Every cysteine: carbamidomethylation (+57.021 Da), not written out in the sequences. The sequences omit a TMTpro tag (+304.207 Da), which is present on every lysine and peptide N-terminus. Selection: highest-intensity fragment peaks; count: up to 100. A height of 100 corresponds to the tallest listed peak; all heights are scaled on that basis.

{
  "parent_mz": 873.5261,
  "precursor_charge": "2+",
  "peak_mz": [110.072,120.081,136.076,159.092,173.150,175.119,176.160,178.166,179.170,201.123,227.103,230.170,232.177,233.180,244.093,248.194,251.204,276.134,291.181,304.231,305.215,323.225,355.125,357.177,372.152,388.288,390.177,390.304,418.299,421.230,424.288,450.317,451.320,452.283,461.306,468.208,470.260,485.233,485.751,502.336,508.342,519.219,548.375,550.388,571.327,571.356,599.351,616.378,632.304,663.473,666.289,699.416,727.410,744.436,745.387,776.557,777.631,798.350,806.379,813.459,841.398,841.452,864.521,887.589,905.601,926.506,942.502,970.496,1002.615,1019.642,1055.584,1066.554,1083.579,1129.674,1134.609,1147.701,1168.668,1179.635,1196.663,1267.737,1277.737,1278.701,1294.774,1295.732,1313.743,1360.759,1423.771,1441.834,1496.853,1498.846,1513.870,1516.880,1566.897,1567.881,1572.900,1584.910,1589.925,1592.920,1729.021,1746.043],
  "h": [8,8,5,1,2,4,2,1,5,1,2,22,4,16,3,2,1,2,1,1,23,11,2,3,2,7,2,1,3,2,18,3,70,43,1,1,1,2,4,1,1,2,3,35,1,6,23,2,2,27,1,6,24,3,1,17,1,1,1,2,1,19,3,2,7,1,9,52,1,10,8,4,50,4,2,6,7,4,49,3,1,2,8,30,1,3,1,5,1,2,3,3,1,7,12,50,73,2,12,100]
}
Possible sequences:
* FFQNELLVK 99%
Modified residues: only the fixed ones | Molecular formula: C71[13C]14H134N14[15N]4O20 | Calculated monoisotopic mass: 1745.0373 Da | Precursor error: +0.2 ppm | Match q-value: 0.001 | Precursor neutral mass: 1745.038 Da | Specificity: one end was not made by the enzyme | Residues the ladder does not order: none
Ions assigned: 451.32 is y1; 550.39 is y2; 663.47 is y3; 776.56 is y4; 905.60 is y5; 1019.64 is y6; 1147.70 is y7; 1294.77 is y8; 452.28 is b1; 599.35 is b2; 727.41 is b3; 841.45 is b4; 970.50 is b5; 1083.58 is b6; 1196.66 is b7; 1295.73 is b8; 887.59 is y5-H2O; 1002.62 is y6-NH3; 1066.55 is b6-NH3; 1179.64 is b7-NH3; 1278.70 is b8-NH3; 424.29 is a1; 571.36 is a2; 699.42 is a3; 813.46 is a4; 942.50 is a5; 1055.58 is a6; 1168.67 is a7; 1267.74 is a8; 864.52 is precursor-H2O++; 1746.04 is precursor; 244.09 is internal-NE; 276.13 is internal-FQ; 357.18 is internal-NEL; 372.15 is internal-QNE; 390.18 is internal-FQN; 470.26 is internal-NELL; 485.23 is internal-QNEL; 519.22 is internal-FQNE; 120.08 is Imm-F; 305.22 is cleaved tag

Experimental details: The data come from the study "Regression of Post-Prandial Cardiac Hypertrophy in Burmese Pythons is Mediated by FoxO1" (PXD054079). Species of origin: Python bivittatus. Sample conditions: material: heart ventricle tissue; mixed: pooled feeding timepoints (TMT multiplex). Protease used: trypsin. Data acquired on Q Exactive HF-X. Fragments with a clear isotope pattern were recalculated as singly charged ions.